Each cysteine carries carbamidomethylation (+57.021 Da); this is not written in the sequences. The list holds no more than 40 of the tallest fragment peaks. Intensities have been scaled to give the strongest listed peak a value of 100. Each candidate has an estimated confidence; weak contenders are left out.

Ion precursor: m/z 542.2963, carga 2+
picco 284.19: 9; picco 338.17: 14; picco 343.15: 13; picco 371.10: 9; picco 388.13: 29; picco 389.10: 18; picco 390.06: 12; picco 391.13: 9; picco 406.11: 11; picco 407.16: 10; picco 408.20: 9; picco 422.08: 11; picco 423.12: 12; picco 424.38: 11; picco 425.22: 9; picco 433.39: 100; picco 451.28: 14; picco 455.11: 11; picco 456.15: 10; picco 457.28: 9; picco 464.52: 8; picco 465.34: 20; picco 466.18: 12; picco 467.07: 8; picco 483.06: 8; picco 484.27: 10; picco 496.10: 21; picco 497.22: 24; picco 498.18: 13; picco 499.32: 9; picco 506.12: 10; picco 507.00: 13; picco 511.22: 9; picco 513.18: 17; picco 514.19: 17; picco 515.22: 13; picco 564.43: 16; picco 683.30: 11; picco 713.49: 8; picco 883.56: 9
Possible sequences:
- ISTSMILYR | firm
Molecular formula: C48H82N12O14S | Precursor mass error: -1.3 ppm | Bond coverage: 4 of 8 | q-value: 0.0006 | Source protein: Uncharacterized protein (TCDM_04378, V5BR17) | Residues: 255-263 | Protein's organism: Trypanosoma cruzi | Residues the ladder does not order: I1-S2, T3-M5, Y8-R9
Fragment assignments: b3-H2O (284.19) | y2 (338.17) | b4-H2O (371.10) | y3-H2O or y7-H2O++ (433.39) | y3 (451.28) | y4 (564.43) | y7 (883.56)

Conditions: The sample under study is from Trypanosoma cruzi Dm28c. Recorded for this sample: strain: Dm28c; genotype: wild type. The protease here was trypsin. Tandem mass spectra were obtained on LTQ Orbitrap XL ETD. Fragment tolerance: 0.5 m/z.